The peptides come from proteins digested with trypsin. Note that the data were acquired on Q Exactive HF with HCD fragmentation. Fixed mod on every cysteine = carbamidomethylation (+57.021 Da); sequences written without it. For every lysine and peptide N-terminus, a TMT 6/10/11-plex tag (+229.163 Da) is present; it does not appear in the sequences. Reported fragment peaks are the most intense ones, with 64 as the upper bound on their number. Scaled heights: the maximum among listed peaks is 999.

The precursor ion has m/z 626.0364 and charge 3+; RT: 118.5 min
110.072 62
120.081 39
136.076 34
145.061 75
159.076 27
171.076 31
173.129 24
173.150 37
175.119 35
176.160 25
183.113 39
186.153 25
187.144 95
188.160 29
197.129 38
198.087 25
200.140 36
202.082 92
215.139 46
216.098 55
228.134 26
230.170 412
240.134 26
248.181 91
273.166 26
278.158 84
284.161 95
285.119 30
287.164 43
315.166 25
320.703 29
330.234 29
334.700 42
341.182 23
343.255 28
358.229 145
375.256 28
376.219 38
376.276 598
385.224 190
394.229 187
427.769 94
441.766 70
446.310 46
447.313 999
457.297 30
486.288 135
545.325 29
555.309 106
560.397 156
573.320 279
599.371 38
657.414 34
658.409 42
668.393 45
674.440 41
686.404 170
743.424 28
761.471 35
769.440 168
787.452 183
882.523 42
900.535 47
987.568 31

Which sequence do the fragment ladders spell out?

The 3+ precursor at m/z 626.0364 corresponds to a neutral mass of 1875.087 Da.

y-ion series, C-terminus onward, starting at 19.018 (water plus a proton):
y1 376.276: +357.258 = K(+229.16)
y2 447.313: +71.037 = A
y3 560.397: +113.084 = L/I
y4 674.440: +114.043 = N
y5 761.471: +87.031 = S
What remains between the final y ion and the whole peptide (MH+)? 1114.62 = an unresolved gap

Reading the b ions from the N-terminus, with a proton (1.007) as the start:
b1 358.229: +357.222 = Q with the terminal +229.16
b2 486.288: +128.059 = Q
b3 573.320: +87.032 = S
b4 686.404: +113.084 = L/I
b5 787.452: +101.048 = T
b6 900.535: +113.083 = L/I
b7 987.568: +87.033 = S

The complement of y 761.471 lies 128.06 from b 987.568: a gap that could be Q, or A + G

Putting the steps together: QQSLTLS<128.06>SNLAK. This is not a full sequence. I and L are not distinguished.

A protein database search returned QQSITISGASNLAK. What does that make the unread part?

GA weighs 128.059, for the gap of 128.06.
Whole peptide: calculated 1875.083 Da, measured 1875.087.

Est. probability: 99%
Fragment ions: internal-SG at 145.061, internal-AS at 159.076, internal-IT-CO at 187.144, internal-IT-H2O at 197.129, internal-QS-H2O at 198.087, internal-NL-CO at 200.140, internal-SN at 202.082, internal-IT at 215.139, internal-QS at 216.098, internal-NL at 228.134, tag ion at 230.170, internal-SNL at 315.166, a1 at 330.234, b1 at 358.229, y1 at 376.276, y2 at 447.313, b2 at 486.288, y9 2+ at 545.325, b3-H2O at 555.309, y3 at 560.397, b3 at 573.320, y4-NH3 at 657.414, a4 at 658.409, b4-H2O at 668.393, y4 at 674.440, b4 at 686.404, y5 at 761.471, b5-H2O at 769.440, b5 at 787.452, b6-H2O at 882.523, b6 at 900.535, b7 at 987.568